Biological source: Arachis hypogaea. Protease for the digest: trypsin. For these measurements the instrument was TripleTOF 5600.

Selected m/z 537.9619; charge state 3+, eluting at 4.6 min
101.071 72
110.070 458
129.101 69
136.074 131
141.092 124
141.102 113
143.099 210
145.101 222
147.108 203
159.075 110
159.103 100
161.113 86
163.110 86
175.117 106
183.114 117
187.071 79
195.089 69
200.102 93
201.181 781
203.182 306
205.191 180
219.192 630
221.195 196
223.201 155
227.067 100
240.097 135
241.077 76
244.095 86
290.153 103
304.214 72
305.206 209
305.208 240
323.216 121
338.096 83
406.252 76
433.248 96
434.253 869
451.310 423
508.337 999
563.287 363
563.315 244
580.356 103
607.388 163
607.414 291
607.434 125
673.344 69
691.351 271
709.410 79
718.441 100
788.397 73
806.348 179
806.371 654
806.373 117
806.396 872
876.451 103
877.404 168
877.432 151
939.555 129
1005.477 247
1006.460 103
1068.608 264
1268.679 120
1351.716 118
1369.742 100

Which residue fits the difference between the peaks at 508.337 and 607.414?
The step is 99.077; valine (V) has residue mass 99.068 and matches it.

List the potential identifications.
[iTRAQ8plex]-EEQDAQVGK[iTRAQ8plex] 0.99

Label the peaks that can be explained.
101.071: imm Q | 406.252: a1+ | 434.253: b1+ | 451.310: y1+ | 508.337: y2+ | 563.287: b2+ | 607.414: y3+ | 673.344: b3-H2O+ | 691.351: b3+ | 718.441: y4-NH3+ | 806.373: b4+ | 877.432: b5+ | 1005.477: b6+

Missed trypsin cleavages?
No missed cleavages.

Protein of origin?
EGF-like domain-containing protein (Ahy_A09g042227, A0A445BF67), residues 359 to 367; the same sequence is also encoded elsewhere (other genes: 2).

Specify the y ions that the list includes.
y1, y2 and y3.

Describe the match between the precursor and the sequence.
The deviation from the calculated m/z of 537.9648 is -5.4 ppm.